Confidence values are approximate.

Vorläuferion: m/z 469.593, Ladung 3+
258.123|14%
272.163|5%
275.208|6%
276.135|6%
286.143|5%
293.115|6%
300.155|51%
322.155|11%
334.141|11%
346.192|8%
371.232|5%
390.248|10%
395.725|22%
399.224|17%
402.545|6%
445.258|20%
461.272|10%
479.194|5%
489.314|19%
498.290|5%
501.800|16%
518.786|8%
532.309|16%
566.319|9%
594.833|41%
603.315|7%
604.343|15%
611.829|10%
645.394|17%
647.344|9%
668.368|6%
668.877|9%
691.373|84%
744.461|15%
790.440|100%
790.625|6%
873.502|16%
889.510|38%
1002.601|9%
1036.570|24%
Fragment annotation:
258.123	b3-H2O
276.135	b3
300.155	int GEL
334.141	int FGE
346.192	y6++
390.248	y3
395.725	y7++
399.224	int GELV
445.258	y8++
489.314	y4
501.800	y9++
566.319	y10++
594.833	y11++
604.343	y5
668.368	y12++
691.373	y6
790.440	y7
889.510	y8
1002.601	y9
Candidates: {"AFGELVVSDVSKR": "99%"}
Modifications: none
Monoisotopic mass: 1405.7565 Da
Intensity explained: 71%
Observed mass: 1405.757 Da
Residues the ladder does not order: S11-R13

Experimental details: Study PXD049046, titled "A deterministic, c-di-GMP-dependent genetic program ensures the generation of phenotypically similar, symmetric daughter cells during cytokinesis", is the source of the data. The sample was taken from Myxococcus xanthus. Sample details: material: cells; treatment: biotin 100 µM and cephalexin 35 µg/ml; time: 4 h; medium: 1% CTT liquid medium; extract: streptavidin enrichment of biotinylated proteins, on-bead tryptic digest. Protein digestion was performed with trypsin. Instrument: Orbitrap Exploris 480 (fragmentation by HCD).